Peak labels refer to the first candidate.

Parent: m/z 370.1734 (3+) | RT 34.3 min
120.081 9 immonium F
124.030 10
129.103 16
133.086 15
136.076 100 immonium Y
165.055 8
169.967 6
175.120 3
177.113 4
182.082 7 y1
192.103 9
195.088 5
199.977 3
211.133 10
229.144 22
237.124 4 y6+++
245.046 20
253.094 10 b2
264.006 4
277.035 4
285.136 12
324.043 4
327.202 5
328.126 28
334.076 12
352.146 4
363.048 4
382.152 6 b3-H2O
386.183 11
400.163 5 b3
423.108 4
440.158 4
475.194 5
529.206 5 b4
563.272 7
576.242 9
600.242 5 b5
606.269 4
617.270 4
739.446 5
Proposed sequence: HDFEAKQAY [secure, 99%]
Chemical formula: C50H69N13O16; Calculated mass: 1107.4985 Da; Matched intensity: 37%; Backbone bonds with an ion: 5 of 8; Measured neutral mass: 1107.498 Da; Order not fixed by the main ion series: H1-D2, K6-A8

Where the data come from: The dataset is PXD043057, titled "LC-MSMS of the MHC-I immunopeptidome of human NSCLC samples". The sample analysed here came from Homo sapiens. Sample details: material: lung tumor tissue; clinical group: non-small cell lung carcinoma; extract: MHC class I immunoprecipitation (W6/32), eluted peptides. Digestion protocol: none (no protease). The spectra were recorded on orbitrap.